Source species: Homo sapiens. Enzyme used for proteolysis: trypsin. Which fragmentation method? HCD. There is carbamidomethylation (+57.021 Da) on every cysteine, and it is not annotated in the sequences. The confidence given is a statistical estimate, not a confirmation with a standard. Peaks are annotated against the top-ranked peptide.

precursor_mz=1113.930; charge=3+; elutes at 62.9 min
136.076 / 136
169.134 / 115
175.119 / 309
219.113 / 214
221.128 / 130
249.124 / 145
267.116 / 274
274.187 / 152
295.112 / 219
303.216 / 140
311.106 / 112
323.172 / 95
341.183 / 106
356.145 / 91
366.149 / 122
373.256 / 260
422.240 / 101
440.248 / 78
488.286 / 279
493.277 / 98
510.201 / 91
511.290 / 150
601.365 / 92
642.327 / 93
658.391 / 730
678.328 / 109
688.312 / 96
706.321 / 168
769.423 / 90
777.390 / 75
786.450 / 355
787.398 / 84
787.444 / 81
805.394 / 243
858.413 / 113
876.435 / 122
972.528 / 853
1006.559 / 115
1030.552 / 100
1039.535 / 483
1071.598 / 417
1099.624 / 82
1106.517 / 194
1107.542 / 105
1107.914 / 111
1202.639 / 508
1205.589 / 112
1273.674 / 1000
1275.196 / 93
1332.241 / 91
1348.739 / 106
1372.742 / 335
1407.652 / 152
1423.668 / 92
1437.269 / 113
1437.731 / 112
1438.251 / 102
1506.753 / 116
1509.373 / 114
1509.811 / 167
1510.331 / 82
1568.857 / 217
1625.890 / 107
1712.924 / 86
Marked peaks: 175.119 (y1), 274.187 (y2), 373.256 (y3), 488.286 (y4), 601.365 (y5), 658.391 (y6), 786.450 (y7), 972.528 (y8), 1071.598 (y9), 1202.639 (y10), 1273.674 (y11), 1372.742 (y12), 1568.857 (y14), 1625.890 (y15), 1712.924 (y16), 769.423 (y7-17), 1107.914 (precursor-18^3+), 311.106 (internal YM[+15.9949]), 341.183 (internal SGPV), 136.076 (imm Y)
Leading candidate: ERPFYGRLVKYM[+15.9949]ASGPVVAMVWQGLDVVR (very likely)
Elemental formula: C153H239N41O39S2
Calculated mass: 3338.7420 Da
Cleavages seen: 15 of 28
From protein: Nucleoside diphosphate kinase 3 (NME3, Q13232)
Protein positions: 74-102